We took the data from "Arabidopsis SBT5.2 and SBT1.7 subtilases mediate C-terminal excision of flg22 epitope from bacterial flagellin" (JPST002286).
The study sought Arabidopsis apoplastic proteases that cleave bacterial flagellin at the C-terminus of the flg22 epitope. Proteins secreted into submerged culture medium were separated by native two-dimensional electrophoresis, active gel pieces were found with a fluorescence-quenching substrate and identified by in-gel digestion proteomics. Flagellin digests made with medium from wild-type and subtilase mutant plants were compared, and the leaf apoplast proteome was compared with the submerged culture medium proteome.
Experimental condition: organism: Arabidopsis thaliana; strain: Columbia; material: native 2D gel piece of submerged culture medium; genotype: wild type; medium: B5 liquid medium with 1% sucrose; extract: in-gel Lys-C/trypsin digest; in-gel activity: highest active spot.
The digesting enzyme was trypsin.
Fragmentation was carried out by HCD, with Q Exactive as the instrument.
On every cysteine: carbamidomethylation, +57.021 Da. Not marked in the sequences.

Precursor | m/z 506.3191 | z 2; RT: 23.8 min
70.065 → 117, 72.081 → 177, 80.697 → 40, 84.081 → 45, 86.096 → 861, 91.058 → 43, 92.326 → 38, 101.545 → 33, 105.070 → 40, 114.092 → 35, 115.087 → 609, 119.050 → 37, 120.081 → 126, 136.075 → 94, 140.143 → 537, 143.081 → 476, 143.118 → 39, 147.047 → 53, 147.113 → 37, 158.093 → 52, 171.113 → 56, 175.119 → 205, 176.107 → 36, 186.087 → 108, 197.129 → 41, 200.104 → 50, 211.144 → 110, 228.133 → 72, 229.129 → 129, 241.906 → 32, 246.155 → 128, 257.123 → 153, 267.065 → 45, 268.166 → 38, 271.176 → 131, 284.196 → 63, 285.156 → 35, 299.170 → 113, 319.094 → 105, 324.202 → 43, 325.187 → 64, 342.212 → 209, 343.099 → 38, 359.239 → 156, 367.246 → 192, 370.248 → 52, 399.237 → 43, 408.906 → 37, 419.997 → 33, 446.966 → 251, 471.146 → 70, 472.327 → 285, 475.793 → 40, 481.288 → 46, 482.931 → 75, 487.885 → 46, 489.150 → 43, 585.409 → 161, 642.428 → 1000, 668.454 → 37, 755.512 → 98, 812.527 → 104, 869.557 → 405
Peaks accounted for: y6 642.428; Imm-L/I 86.096; a2 115.087; b2 143.081; y9 869.557; y4 472.327; y3-NH3 342.212; y1 175.119; y5 585.409; y3 359.239; b4 257.123; y2-NH3 229.129; y2 246.155; int AGGL 299.170; int AGG 186.087; y8 812.527; y7 755.512; int GGL 228.133; int LGL 284.196; int GL 171.113; y1-NH3 158.093; b3 200.104; int GL-CO 143.118; int GGLG 285.156
Candidate: AAGGLGLIIAR - 99%
Molecular formula: C45H82N14O12; Mass error: -0.0 ppm; Cleavages seen: 9 of 10; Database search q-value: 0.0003; Observed mass: 1010.624 Da